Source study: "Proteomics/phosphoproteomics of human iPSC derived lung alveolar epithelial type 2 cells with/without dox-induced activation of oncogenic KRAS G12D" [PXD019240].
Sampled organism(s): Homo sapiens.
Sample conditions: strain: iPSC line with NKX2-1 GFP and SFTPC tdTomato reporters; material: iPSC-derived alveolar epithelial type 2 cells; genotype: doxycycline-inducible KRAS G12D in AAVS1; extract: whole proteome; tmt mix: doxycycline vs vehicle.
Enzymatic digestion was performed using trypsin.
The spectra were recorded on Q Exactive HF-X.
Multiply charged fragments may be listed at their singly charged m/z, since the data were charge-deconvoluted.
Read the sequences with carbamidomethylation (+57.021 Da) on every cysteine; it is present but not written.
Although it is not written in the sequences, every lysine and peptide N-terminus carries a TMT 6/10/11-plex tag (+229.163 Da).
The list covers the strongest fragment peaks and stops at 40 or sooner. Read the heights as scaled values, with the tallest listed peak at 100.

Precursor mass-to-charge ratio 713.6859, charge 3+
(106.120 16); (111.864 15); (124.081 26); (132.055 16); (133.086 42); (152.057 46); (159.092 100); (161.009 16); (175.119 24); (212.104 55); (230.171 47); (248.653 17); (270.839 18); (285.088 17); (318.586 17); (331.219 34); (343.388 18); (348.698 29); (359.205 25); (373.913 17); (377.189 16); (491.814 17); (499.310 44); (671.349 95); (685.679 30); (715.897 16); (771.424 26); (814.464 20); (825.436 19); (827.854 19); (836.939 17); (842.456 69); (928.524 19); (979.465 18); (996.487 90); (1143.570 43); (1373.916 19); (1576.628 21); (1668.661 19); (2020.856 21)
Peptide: TPAQSGAWDPNNPNTPSR, fairly high
Explained intensity: 58%
Protein match: Transcription elongation factor SPT5 (SUPT5H, O00267)
Protein positions: 814-831
Organism: Homo sapiens
Neutral mass: 2138.036 Da
Residues whose order the peaks leave open: P2-A3, Q4-G6, W8-D9, P10-N12, P13-T15, P16-S17
Fragment assignments: y1 at 175.12, y3 at 359.21, y6 at 671.35, y9 at 996.49, b1 at 331.22, b3 at 499.31, b6 at 771.42, b7 at 842.46, b9 at 1143.57, y9-NH3 at 979.47, b7-NH3 at 825.44, a7 at 814.46, internal PN at 212.10, imm W at 159.09, cleaved tag at 230.17